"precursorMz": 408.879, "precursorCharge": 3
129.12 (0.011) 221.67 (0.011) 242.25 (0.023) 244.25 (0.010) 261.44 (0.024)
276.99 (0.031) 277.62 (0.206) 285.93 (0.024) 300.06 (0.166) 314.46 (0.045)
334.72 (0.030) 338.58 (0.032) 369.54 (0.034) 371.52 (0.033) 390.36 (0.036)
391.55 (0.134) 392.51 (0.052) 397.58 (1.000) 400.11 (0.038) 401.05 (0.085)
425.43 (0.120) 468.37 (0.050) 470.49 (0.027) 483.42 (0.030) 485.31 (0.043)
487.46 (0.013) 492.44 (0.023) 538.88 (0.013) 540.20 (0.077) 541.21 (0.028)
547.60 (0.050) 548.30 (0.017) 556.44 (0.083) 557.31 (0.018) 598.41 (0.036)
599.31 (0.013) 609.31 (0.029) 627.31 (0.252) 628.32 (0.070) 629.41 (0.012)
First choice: LKDIQSDSYR
Match confidence: very high
Could also be: none close
Mods: none
Molecular formula: C52H85N15O19
Theoretical neutral mass: 1223.6146 Da
Share of listed intensity explained: 35%
Backbone bonds with an ion: 6 of 9
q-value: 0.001
Neutral mass: 1223.615 Da
Order taken from the database: D3-I4, S8-R10
Ion assignments:
129.12 (0.011)(unassigned) 221.67 (0.011)(unassigned) 242.25 (0.023)(b2) 244.25 (0.010)(unassigned) 261.44 (0.024)(unassigned)
276.99 (0.031)(unassigned) 277.62 (0.206)(unassigned) 285.93 (0.024)(unassigned) 300.06 (0.166)(b5^2+) 314.46 (0.045)(y5^2+)
334.72 (0.030)(unassigned) 338.58 (0.032)(unassigned) 369.54 (0.034)(unassigned) 371.52 (0.033)(unassigned) 390.36 (0.036)(unassigned)
391.55 (0.134)(unassigned) 392.51 (0.052)(unassigned) 397.58 (1.000)(unassigned) 400.11 (0.038)(unassigned) 401.05 (0.085)(b7^2+)
425.43 (0.120)(y3) 468.37 (0.050)(unassigned) 470.49 (0.027)(b4) 483.42 (0.030)(unassigned) 485.31 (0.043)(unassigned)
487.46 (0.013)(unassigned) 492.44 (0.023)(y8^2+) 538.88 (0.013)(unassigned) 540.20 (0.077)(y4) 541.21 (0.028)(y4 iso1)
547.60 (0.050)(unassigned) 548.30 (0.017)(unassigned) 556.44 (0.083)(y9^2+) 557.31 (0.018)(unassigned) 598.41 (0.036)(b5)
599.31 (0.013)(b5 iso1) 609.31 (0.029)(unassigned) 627.31 (0.252)(y5) 628.32 (0.070)(y5 iso1) 629.41 (0.012)(unassigned)

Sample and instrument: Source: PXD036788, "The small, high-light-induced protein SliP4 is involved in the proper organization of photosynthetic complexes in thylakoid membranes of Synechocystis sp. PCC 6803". Species: Synechocystis sp. PCC 6803. Protease: trypsin. Instrument for these spectra: LTQ Orbitrap Velos. Fragment tolerance: 0.5 m/z.